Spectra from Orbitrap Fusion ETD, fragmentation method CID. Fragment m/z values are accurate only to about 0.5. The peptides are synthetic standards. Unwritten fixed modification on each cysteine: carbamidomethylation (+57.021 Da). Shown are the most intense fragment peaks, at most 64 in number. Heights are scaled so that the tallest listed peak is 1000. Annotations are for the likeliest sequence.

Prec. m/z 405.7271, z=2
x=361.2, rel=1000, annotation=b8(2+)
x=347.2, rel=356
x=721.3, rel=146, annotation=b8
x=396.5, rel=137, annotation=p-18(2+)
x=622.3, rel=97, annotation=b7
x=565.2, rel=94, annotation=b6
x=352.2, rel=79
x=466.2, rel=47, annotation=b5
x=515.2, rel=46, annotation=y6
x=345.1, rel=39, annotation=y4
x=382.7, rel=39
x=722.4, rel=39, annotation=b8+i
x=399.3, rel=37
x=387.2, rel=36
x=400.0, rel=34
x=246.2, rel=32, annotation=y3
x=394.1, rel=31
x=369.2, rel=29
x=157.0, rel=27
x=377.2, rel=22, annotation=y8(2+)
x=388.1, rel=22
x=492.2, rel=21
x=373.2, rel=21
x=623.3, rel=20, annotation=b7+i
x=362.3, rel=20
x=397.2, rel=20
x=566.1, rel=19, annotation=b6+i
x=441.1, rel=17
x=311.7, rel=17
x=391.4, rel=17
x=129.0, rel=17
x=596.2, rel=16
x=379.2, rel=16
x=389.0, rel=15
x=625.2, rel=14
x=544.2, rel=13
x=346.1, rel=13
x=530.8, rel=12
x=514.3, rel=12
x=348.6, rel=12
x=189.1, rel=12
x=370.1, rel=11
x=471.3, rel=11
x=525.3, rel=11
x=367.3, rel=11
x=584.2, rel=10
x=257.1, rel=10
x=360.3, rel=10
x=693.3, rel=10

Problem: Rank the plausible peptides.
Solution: GTHAVVGVA
Probability: 99%
Runners-up: -